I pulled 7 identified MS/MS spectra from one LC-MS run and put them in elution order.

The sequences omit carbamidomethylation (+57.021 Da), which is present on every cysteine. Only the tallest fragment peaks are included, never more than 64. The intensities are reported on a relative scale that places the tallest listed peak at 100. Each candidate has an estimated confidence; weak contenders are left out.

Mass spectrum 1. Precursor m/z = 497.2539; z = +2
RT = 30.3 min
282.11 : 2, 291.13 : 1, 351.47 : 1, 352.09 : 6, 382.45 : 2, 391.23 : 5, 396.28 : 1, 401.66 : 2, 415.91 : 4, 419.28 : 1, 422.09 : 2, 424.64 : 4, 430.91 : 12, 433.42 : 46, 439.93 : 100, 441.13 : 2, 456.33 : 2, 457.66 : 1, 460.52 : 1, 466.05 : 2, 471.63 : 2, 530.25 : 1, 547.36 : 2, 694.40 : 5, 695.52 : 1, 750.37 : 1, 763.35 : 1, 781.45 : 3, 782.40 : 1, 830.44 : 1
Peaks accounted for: b3-H2O = 282.11; y3 = 291.13; y7 2+ = 391.23; y8-H2O 2+ = 430.91; y8 2+ = 439.93; y6 = 694.40; y6 isotope = 695.52; y7 = 781.45; y7 isotope = 782.40
Candidate: DPSFQKSGK
Certainty: firm

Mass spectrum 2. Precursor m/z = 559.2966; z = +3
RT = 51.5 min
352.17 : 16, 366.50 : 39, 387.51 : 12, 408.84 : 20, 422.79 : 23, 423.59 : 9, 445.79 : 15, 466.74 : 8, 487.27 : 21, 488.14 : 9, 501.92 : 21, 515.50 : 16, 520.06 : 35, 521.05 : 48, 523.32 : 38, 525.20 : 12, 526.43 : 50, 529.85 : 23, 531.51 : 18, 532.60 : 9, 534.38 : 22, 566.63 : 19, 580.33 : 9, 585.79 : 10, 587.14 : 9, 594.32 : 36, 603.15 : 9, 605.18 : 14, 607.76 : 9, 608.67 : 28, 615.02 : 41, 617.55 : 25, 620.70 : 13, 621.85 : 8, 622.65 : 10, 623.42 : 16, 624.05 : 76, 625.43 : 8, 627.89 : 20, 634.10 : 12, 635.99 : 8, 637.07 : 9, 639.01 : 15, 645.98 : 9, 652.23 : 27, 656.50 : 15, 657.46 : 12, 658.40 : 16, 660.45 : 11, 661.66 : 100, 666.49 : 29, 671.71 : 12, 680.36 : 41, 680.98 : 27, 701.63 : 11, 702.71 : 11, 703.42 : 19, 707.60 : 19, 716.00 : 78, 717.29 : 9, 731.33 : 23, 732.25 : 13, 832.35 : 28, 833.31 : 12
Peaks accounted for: y7 2+ or b3-NH3 = 352.17; b6 2+ = 366.50; b7 2+ = 422.79; b8 2+ = 487.27; y14 3+ = 521.05; b5 = 594.32; b11-H2O 2+ = 615.02; b11 2+ = 624.05; b12 2+ = 680.36; y7 = 703.42; b13 2+ = 716.00; b6 = 731.33; b6 isotope = 732.25; y8 = 832.35; y8 isotope = 833.31
Candidate: DRPPQHIEGSEIAKV
Certainty: firm

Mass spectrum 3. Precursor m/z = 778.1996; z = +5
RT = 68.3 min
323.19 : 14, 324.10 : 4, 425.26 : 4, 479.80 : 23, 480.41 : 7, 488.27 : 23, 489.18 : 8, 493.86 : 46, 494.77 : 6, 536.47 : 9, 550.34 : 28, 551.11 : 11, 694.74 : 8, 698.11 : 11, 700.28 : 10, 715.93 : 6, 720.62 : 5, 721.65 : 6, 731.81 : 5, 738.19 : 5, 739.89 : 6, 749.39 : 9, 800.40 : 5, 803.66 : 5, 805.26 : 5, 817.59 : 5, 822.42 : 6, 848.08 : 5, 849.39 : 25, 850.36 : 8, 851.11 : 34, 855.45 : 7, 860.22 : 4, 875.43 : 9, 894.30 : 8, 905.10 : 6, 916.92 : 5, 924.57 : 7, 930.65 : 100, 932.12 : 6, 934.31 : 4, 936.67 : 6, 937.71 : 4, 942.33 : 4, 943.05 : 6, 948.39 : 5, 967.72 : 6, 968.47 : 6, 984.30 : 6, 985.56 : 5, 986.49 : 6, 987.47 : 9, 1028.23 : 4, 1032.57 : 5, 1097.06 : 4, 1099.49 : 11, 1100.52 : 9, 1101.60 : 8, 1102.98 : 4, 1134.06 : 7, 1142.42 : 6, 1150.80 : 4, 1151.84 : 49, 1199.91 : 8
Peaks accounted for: y4 = 488.27; y4 isotope = 489.18; b9 2+ = 493.86; b10 2+ = 550.34; b8 = 849.39; b8 isotope = 850.36; b9 = 986.49; y18 2+ = 1032.57; b10 = 1099.49; b10 isotope = 1100.52; y20-H2O 2+ = 1151.84
Candidate: DAQHARVAHIPIEEKQEDSEKEGNIKEAFVPPKF
Certainty: good

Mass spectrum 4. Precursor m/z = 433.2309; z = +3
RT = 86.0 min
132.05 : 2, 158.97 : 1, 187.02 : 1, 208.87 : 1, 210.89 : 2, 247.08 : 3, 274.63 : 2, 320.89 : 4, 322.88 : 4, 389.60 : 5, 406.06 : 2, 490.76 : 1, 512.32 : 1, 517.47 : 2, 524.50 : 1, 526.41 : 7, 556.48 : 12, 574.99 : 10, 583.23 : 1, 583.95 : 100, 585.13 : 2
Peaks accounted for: y1 = 132.05; y2 = 247.08; b9-H2O 2+ = 517.47; b9 2+ = 526.41; y9 2+ = 556.48; b10-H2O 2+ = 574.99; b10 2+ = 583.95
Candidate: DANKFSKFIDI
Certainty: good

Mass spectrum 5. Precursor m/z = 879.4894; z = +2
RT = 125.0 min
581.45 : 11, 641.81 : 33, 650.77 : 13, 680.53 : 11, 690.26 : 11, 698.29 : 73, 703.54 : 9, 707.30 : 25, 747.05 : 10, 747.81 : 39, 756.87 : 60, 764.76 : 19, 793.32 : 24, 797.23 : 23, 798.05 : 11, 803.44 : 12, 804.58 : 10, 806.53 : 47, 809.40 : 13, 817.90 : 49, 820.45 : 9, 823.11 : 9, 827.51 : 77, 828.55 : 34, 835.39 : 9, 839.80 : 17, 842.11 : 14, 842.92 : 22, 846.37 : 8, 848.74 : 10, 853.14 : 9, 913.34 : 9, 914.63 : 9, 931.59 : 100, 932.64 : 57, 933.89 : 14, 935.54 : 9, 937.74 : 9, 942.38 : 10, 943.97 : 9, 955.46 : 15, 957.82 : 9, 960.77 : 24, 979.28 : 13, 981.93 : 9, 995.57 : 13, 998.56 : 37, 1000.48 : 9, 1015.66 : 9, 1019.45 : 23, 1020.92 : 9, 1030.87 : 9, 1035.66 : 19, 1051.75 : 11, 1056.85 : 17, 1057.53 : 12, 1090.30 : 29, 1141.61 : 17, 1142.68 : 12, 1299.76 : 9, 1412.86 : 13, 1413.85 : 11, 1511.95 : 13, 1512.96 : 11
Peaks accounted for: b6 = 690.26; b7 = 803.44; y8 = 827.51; y8 isotope = 828.55; b8 = 931.59; b8 isotope = 932.64; y9 = 955.46; b10 = 1141.61; b10 isotope = 1142.68; b12 = 1299.76; b13 = 1412.86; b13 isotope = 1413.85; b14 = 1511.95; b14 isotope = 1512.96
Candidate: DLGEFKLQPLGTIVVE
Certainty: good

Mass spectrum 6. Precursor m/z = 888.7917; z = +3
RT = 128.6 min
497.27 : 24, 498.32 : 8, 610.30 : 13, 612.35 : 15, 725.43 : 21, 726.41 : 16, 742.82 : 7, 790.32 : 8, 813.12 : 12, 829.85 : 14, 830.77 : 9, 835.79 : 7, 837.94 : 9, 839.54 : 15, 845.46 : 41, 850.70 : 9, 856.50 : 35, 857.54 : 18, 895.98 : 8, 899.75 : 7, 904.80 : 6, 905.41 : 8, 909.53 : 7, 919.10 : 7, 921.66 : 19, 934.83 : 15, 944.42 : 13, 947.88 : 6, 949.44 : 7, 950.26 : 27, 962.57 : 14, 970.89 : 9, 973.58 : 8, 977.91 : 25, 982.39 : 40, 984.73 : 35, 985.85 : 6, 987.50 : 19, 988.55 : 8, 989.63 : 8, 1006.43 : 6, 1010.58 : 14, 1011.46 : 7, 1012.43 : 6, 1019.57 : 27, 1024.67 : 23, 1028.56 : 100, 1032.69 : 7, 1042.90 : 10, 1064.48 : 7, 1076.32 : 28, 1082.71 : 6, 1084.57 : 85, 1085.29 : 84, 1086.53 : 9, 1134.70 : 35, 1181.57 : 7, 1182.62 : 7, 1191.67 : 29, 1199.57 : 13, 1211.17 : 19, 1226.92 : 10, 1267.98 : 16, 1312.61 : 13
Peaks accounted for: b5 = 497.27; b5 isotope = 498.32; b6 = 610.30; y10 2+ = 612.35; y13 2+ = 813.12; b15 2+ or y7-NH3 = 839.54; b22 3+ = 845.46; y22 3+ = 850.70; y7 = 856.50; y7 isotope = 857.54; b16-H2O 2+ = 895.98; b16 2+ = 904.80; b9-H2O = 909.53; b17-H2O 2+ = 944.42; y16 2+ = 984.73; y8 = 987.50; y8 isotope = 988.55; y18 2+ = 1084.57; y21 2+ = 1226.92
Candidate: DPANVLSTELNTWHVMPKEAWLI
Certainty: good

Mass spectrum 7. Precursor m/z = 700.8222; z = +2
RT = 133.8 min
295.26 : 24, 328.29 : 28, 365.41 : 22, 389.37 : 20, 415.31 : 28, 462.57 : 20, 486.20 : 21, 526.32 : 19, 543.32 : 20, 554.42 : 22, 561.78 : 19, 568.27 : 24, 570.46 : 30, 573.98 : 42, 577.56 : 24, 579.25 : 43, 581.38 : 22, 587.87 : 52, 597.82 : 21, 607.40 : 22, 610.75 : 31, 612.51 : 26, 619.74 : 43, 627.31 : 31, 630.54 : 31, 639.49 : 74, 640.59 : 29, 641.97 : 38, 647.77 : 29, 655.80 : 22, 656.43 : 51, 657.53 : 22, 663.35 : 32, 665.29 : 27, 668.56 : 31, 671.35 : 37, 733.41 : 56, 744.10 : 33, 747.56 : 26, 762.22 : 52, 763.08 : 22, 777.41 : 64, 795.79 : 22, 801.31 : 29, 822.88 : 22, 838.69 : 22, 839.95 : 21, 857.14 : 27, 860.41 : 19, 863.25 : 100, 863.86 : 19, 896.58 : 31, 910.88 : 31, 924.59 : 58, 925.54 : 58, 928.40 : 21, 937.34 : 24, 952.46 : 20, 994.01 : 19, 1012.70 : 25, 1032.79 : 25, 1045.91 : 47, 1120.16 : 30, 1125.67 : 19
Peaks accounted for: y4 or b3 = 389.37; b4 = 486.20; y6 = 639.49; y6 isotope = 640.59; b7 = 925.54; y9 = 1012.70; b9 = 1125.67
Candidate: DWSPFEYSLLSG
Certainty: good

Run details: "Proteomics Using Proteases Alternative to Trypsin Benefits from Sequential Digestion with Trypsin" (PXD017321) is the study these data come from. Sampled organism(s): Schizosaccharomyces pombe OY26. The sample: strain: oy26; material: whole cell lysate; extract: in-gel digest with AspN. The digest was prepared with Asp-N. Peptides were fragmented with CID and the spectra were recorded on LTQ Orbitrap Elite. MS2 resolution: low (0.5 m/z tolerance).